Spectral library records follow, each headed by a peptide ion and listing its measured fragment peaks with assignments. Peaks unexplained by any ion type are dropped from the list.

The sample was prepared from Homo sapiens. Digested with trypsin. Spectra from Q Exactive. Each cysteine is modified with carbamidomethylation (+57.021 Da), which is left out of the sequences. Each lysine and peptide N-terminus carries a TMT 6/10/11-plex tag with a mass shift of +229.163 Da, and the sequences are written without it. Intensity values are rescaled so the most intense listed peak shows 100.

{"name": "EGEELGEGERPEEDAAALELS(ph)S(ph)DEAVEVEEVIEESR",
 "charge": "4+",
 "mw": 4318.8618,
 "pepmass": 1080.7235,
 "x": [158.092, 175.119, 229.118, 243.133, 259.092, 262.150, 359.212, 391.194, 520.236, 633.318, 646.323, 658.318, 674.317, 732.390, 787.400, 844.423, 861.434, 893.403, 964.437, 964.939, 973.465, 990.476, 999.958, 1056.500, 1089.538, 1121.016, 1121.523, 1218.583, 1317.647],
 "I": [25, 28, 54, 38, 40, 84, 36, 74, 100, 33, 25, 36, 34, 36, 25, 29, 53, 56, 56, 91, 33, 82, 90, 67, 53, 55, 89, 79, 41],
 "assignment": ["y(1)-NH3", "y(1)", "int VE", "int EL", "int EE", "y(2)", "b(1)", "y(3)", "y(4)", "y(5)", "a(4)", "b(10) 2+", "b(4)", "y(6)", "b(5)", "b(6)", "y(7)", "b(14) 2+", "b(16) 2+", "b(16) 2+ 13C", "b(7)", "y(8)", "b(17) 2+", "b(18) 2+", "y(9)", "b(19) 2+", "b(19) 2+ 13C", "y(10)", "y(11)"]}
How sure: secure, 99%

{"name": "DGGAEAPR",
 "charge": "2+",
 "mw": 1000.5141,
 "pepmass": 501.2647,
 "x": [112.087, 158.092, 175.119, 186.087, 201.087, 230.170, 255.145, 272.171, 315.129, 317.202, 326.182, 343.209, 345.197, 402.218, 431.244, 459.240, 530.276, 600.310, 631.324, 657.330, 659.318, 702.362, 730.355],
 "I": [17, 33, 72, 5, 5, 52, 82, 27, 5, 9, 11, 42, 33, 7, 7, 23, 62, 6, 50, 100, 97, 12, 26],
 "assignment": ["R-NH3 immonium", "y(1)-NH3", "y(1)", "int GGA", "int AE", "whole tag", "y(2)-NH3", "y(2)", "int GGAE", "a(1)", "y(3)-NH3", "y(3)", "b(1)", "b(2)", "a(3)", "b(3)", "b(4)", "y(6)", "a(5)", "y(7)", "b(5)", "a(6)", "b(6)"]}
How sure: secure, 99%